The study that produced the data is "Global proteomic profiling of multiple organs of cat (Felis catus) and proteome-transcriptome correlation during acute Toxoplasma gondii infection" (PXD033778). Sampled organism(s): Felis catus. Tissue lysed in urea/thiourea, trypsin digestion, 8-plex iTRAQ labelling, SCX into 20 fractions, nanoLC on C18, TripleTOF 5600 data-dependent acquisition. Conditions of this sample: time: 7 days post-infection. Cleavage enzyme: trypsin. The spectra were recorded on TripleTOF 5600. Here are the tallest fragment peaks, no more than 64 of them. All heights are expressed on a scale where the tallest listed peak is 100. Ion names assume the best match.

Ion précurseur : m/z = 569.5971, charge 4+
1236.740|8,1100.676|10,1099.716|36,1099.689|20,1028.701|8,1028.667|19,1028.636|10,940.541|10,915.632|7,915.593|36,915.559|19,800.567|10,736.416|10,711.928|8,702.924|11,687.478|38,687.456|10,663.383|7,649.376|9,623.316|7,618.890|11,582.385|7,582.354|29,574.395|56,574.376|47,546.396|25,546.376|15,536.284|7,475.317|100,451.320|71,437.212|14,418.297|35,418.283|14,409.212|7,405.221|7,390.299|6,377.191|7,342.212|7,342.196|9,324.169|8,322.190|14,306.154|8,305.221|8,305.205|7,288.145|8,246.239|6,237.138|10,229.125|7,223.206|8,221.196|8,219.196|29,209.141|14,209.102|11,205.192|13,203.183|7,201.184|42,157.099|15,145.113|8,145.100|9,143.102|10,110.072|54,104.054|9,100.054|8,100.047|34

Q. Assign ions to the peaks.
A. 104.054 imm. M; 110.072 imm. H; 157.099 GV internal; 209.102 AH internal; 322.190 LAH internal; 324.169 HVS internal; 342.212 y3^2+; 390.299 a1; 418.297 b1; 437.212 DLAH internal; 451.320 y1; 475.317 b2; 546.396 a3; 574.395 b3; 582.354 y2; 618.890 b9^2+; 687.478 b4; 702.924 b11-H2O^2+; 711.928 b11^2+; 800.567 b5; 915.593 b6; 940.541 y6; 1028.667 b7; 1099.689 b8; 1236.740 b9

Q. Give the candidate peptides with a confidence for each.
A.
- [+304.2054]-LGVIIDLAHVSVATMK[+304.2054] - firm

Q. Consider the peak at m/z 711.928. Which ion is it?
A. The ion b11^2+ accounts for m/z 711.928: the first 11 residues (LGVIIDLAHVS), charge 2+.

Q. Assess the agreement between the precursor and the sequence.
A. Calculated m/z: 569.5971; error: -0.1 ppm.

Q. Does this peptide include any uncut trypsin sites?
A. Zero.